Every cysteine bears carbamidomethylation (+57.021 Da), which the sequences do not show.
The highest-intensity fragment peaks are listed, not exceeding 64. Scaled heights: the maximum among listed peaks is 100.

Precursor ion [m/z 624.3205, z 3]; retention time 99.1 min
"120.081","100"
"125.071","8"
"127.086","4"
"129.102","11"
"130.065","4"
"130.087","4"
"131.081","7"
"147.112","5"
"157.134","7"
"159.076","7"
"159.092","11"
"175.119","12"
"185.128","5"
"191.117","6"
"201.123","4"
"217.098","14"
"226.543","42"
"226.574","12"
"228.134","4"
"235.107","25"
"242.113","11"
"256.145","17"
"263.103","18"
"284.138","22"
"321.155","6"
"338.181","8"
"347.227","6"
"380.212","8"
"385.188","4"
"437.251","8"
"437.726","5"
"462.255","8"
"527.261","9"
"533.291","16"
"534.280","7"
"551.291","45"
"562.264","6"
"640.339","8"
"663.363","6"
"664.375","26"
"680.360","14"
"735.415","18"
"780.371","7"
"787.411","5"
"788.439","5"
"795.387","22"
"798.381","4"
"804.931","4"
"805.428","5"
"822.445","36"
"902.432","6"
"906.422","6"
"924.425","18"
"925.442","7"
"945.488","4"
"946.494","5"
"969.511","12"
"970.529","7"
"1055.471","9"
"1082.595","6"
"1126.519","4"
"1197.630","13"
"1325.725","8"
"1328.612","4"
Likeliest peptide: FDPWKDLFSAINVYR, 99%
Mods: none | Formula: C90H127N21O23 | Theoretical neutral mass: 1869.9414 Da | Mass error: -0.9 ppm | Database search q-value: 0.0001 | From protein: Glycosyltransferase (Ferpe_0502, H9UAU7) | Position in protein: 231-245 | Protein's organism: Fervidobacterium pennivorans | Observed mass: 1869.940 Da | Residues whose order the peaks leave open: F1-D2, P3-W4
Peak identities:
ion	m/z
F immonium	120.081
internal SA-CO	131.081
internal AI-CO	157.134
internal SA	159.076
W immonium	159.092
y1	175.119
internal AI	185.128
internal IN	228.134
a2	235.107
internal PW-CO	256.145
b2	263.103
internal PW	284.138
y2-NH3	321.155
y2	338.181
y3	437.251
internal DPWK	527.261
y9-NH3 2+	533.291
y4	551.291
y11 2+	663.363
y5	664.375
y6	735.415
internal PWKDLF	787.411
y13 2+	804.931
y7-NH3	805.428
y7	822.445
b7	902.432
y8	969.511
y9	1082.595
y10	1197.630
y11	1325.725

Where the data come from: The sample analysed here came from Fervidobacterium pennivorans DSM 9078. Sample details: strain: DSM 9078; genome: CP003260. For digestion, trypsin was used. Source instrument: Orbitrap Exploris 480.